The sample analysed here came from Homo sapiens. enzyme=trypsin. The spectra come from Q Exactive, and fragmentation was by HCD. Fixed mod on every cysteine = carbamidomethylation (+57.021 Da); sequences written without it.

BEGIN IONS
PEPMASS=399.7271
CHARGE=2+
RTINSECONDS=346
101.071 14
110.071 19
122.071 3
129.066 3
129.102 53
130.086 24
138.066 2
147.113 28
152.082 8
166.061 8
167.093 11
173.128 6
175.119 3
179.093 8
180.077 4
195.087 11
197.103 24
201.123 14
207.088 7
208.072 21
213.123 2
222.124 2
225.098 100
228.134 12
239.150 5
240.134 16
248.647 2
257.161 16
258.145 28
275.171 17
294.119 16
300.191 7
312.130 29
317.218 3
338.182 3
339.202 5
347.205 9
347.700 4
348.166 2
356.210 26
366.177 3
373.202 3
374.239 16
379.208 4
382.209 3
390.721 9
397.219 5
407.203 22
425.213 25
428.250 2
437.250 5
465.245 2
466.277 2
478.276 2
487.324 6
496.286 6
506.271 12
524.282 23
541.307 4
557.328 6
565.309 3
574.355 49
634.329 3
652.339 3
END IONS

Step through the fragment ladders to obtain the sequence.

In neutral form, the 2+ precursor at m/z 399.7271 has a mass of 797.440 Da.

y ladder from the C-terminus, baseline water + proton = 19.018:
y1 147.113: +128.095 = K
y2 275.171: +128.058 = Q
y3 374.239: +99.068 = V
y4 487.324: +113.085 = L/I
y5 574.355: +87.031 = S
Spacing between the final y ion and MH+: 224.09 = possibly H + S (order not shown)

b ladder, read from the N-terminal end, beginning with a proton (1.007):
b2 225.098: +224.091 = possibly H + S (order not shown)
b3 312.130: +87.032 = S
b4 425.213: +113.083 = L/I
b5 524.282: +99.069 = V
b6 652.339: +128.057 = Q
What is left from the last b ion to MH+ less water: 128.10 = K

Sequence with mass gaps: [gap 224.091]SLVQK. Leu and Ile weigh the same, so both are written L.

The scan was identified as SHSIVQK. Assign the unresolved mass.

Gap 224.091 -> SH (224.091)
Peptide mass: 797.440 Da (calculated).

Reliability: almost certain
Identified fragments: 147.113 y1 | 275.171 y2 | 374.239 y3 | 487.324 y4 | 574.355 y5 | 356.210 y6 2+ | 225.098 b2 | 312.130 b3 | 425.213 b4 | 524.282 b5 | 652.339 b6 | 129.102 y1-H2O | 130.086 y1-NH3 | 257.161 y2-H2O | 258.145 y2-NH3 | 557.328 y5-NH3 | 347.205 y6-H2O 2+ | 347.700 y6-NH3 2+ | 207.088 b2-H2O | 294.119 b3-H2O | 407.203 b4-H2O | 506.271 b5-H2O | 634.329 b6-H2O | 197.103 a2 | 397.219 a4 | 496.286 a5 | 390.721 precursor-H2O 2+ | 173.128 int. SI-CO | 201.123 int. SI | 228.134 int. VQ | 300.191 int. SIV | 338.182 int. HSI | 428.250 int. SIVQ | 437.250 int. HSIV | 101.071 imm. Q | 110.071 imm. H